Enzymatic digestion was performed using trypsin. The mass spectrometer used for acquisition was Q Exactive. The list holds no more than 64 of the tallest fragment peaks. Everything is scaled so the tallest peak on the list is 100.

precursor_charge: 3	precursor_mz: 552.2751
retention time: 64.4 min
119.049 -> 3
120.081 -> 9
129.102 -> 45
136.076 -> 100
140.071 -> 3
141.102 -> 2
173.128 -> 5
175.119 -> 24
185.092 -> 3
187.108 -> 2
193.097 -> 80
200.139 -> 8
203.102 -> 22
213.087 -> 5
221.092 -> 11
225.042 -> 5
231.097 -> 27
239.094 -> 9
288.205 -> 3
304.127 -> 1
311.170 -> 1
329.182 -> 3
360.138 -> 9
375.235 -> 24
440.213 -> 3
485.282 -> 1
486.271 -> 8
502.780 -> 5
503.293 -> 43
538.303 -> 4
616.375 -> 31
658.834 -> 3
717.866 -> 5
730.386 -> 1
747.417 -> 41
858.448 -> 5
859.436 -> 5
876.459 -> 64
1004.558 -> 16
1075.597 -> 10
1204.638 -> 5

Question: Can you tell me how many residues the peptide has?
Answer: Residue count: 14.

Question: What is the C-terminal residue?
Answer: Residue: arginine (R).

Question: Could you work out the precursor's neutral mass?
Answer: Neutral mass = 3 × (m/z − 1.00728) = 1653.803 Da.

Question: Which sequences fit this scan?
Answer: GYTEEAKEMLQSIR [0.99]

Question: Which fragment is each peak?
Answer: imm Y 136.076, y1 175.119, a2 193.097, internal-AK 200.139, internal-TE-CO 203.102, internal-TE-H2O 213.087, b2 221.092, internal-TE 231.097, y2 288.205, b3-H2O 304.127, internal-EAK-H2O 311.170, internal-EAK 329.182, internal-TEE 360.138, y3 375.235, y4-H2O 485.282, y4-NH3 486.271, y8^2+ 502.780, y4 503.293, y9^2+ 538.303, y5 616.375, y11-NH3^2+ 658.834, y12^2+ 717.866, y6-NH3 730.386, y6 747.417, y7-H2O 858.448, y7-NH3 859.436, y7 876.459, y8 1004.558, y9 1075.597, y10 1204.638

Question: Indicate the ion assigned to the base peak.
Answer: m/z 136.076 is identified as imm Y, representing the immonium ion of tyrosine.

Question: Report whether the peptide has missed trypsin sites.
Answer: Missed cleavage count: 1; located after K7.

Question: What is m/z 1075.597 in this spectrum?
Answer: The signal at m/z 1075.597 is annotated y9: the last 9 residues (AKEMLQSIR), charge 1+.

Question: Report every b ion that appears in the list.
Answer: b2.